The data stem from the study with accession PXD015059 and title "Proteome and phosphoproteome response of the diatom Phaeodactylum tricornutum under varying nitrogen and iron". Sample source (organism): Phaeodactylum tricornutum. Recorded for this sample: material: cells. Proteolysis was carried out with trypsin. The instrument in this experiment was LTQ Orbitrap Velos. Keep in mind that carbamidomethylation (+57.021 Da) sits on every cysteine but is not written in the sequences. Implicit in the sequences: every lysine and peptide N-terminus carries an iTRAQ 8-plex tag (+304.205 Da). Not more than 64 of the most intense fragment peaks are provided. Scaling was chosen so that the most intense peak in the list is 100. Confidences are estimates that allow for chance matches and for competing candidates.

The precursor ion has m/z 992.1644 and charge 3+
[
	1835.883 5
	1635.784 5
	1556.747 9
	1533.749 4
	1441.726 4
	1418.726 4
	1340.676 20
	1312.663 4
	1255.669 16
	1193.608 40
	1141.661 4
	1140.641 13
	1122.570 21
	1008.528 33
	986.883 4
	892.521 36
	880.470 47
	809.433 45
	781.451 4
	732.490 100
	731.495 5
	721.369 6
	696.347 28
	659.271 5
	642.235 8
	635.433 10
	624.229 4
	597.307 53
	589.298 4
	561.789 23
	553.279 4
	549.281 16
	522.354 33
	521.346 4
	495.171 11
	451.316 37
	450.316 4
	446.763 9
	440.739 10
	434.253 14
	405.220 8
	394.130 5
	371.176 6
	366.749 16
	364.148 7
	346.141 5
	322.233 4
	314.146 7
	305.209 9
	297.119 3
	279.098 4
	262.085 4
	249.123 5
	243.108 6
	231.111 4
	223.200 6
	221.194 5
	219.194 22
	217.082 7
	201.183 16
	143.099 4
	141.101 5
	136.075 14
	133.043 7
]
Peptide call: EDFLAQNAFTDYDFTCPLAK
Certainty: 99%
Elemental formula: C121[13C]14H200N30[15N]2O41S | Explained intensity: 73% | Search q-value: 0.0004 | Protein: H(+)-transporting two-sector ATPase (PTTT1_LOCUS9686, A0A8J9X105) | Position in protein: 409-428 | Species: Phaeodactylum tricornutum | Residues the ladder does not order: F14-T15
Marked peaks: immonium C(cam) (133.043), immonium Y (136.075), int. TD (217.082), int. FT-H2O (231.111), int. QN (243.108), int. FT (249.123), int. TC (262.085), int. DY (279.098), int. AQN (314.146), int. FTD-H2O (346.141), int. FTD (364.148), y4++ (366.749), int. CPL (371.176), b1 (434.253), y5++ (446.763), y1 (451.316), int. TDYD (495.171), y2 (522.354), b2 (549.281), y3 (635.433), b3 (696.347), y4 (732.490), b4 (809.433), b5 (880.470), y5 (892.521), b6 (1008.528), b7 (1122.570), y7 (1140.641), b8 (1193.608), y8 (1255.669), b9 (1340.676), y9 (1418.726), b10 (1441.726), y10 (1533.749), b11 (1556.747), y13-NH3 (1835.883)